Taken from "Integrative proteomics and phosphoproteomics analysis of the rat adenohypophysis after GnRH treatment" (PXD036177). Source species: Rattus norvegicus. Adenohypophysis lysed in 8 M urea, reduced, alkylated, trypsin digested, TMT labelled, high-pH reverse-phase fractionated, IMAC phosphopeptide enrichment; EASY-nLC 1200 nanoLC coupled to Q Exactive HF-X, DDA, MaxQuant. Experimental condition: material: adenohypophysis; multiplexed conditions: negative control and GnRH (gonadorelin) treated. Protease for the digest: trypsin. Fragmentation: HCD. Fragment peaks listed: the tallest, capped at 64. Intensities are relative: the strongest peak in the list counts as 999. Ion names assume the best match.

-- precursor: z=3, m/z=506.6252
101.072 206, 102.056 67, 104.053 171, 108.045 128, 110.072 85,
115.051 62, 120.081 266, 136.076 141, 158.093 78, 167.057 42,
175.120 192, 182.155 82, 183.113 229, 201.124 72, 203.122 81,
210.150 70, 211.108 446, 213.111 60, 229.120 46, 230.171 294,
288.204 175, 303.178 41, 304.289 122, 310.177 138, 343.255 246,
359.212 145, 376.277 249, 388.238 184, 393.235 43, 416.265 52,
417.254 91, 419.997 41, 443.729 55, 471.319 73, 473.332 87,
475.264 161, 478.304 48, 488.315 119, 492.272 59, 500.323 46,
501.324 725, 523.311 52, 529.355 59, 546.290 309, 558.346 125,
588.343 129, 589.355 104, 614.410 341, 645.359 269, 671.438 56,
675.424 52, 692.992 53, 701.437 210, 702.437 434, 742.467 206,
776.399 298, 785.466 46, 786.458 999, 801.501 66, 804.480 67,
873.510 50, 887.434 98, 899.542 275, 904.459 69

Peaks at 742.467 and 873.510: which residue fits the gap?
It works out to 131.043, which fits methionine (M) (residue mass 131.040).

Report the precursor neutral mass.
That works out to 1516.854 Da: (m/z − 1.00728) × 3.

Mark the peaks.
{"b3": 501.32, "b4": 614.41, "y4": 546.29, "y6": 776.40, "intact tag": 230.17, "y5": 645.36, "Q immonium": 101.07, "b5": 742.47, "y1": 175.12, "b2": 388.24, "y2": 288.20, "M immonium": 104.05, "y7-NH3": 887.43, "a3": 473.33, "y1-NH3": 158.09, "y7": 904.46, "E immonium": 102.06, "y7-H2O(2+)": 443.73, "b6": 873.51}

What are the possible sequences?
[+229.1629]-SALLQMVEELR
Chance of being right: 0.99
Alternatives: nothing close

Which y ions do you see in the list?
y1, y2, y4, y5, y6 and y7.